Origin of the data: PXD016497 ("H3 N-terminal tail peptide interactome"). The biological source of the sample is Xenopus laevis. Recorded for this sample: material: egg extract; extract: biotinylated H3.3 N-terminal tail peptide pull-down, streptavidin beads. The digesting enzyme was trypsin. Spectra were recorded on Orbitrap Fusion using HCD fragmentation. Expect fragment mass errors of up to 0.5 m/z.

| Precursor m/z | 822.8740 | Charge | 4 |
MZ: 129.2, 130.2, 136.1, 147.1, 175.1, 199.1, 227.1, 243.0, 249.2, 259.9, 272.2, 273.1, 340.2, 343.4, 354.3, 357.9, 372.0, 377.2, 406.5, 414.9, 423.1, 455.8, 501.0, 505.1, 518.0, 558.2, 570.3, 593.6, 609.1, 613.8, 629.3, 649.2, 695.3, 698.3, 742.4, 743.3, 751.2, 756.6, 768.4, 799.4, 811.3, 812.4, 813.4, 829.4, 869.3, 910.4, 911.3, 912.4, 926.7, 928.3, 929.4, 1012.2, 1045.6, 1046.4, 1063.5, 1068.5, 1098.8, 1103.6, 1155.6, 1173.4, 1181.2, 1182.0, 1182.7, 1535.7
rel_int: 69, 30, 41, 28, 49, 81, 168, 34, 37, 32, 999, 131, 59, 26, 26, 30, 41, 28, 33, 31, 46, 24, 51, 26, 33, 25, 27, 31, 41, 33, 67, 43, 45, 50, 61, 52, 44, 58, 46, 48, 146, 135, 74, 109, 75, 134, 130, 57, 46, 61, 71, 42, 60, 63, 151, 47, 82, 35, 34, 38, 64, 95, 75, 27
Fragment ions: 272.2 (y2), 811.3 (b7-H2O), 910.4 (b8-H2O), 829.4 (b7), 629.3 (b5), 1181.2 (y20^2+), 742.4 (b6), 175.1 (y1), 768.4 (b14-H2O^2+), 136.1 (immonium Y), 354.3 (b3-H2O)
Top candidate: AYHEQLSVPEITNACFEYSNQM[Oxidation]VKCDPR
Conf.: highly likely
Mods: oxidation on M22
Formula: C141H214N38O47S3
Matched intensity: 37%
Backbone bonds with an ion: 6 of 27
Observed mass: 3287.467 Da
Order not fixed by the main ion series: A1-Q5, P9-D26